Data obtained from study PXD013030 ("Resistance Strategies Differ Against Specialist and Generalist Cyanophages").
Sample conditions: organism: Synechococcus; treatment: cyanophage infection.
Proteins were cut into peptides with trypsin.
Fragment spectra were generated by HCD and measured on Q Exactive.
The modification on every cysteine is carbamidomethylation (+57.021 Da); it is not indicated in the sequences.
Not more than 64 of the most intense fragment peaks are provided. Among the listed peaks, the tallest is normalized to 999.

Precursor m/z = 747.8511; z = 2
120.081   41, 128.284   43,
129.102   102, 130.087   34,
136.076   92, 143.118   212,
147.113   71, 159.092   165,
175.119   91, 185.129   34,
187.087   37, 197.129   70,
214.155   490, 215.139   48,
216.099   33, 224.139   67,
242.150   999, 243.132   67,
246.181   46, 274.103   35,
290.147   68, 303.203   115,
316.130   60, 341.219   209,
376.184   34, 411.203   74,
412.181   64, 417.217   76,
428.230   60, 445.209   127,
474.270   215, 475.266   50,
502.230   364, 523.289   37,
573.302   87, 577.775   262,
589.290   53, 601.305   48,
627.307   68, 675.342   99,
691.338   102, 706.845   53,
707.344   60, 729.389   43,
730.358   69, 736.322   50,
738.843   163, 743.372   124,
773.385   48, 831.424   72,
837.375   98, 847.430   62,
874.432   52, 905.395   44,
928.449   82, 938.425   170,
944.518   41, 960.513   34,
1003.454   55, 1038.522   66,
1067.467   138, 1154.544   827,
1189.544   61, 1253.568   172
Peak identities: {"y1+ +R": 175.12, "y4+ +PTT": 474.27, "y5+ +D": 589.29, "y6+ +M[+15.9949]": 736.32, "y7+ +T": 837.38, "y8+ +T": 938.43, "y9+ +E": 1067.47, "b2+ +QL": 242.15, "b3+ +W": 428.23, "y8-CH4SO+": 874.43, "y10-CH4SO+": 1189.54, "b2-H2O+": 224.14, "b3-NH3+": 411.20, "a2+": 214.16, "p-H2O++": 738.84, "W immonium": 159.09}
Peptide candidates:
1) QLWETTM[+15.9949]DPTTR: 99%
Formula: C63H99N17O23S
Calculated monoisotopic mass: 1493.6820 Da
Share of listed intensity explained: 39%
Cleavages seen: 8 of 11
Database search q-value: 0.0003
Neutral mass: 1493.688 Da
Residues whose order the peaks leave open: Q1-L2, P9-T11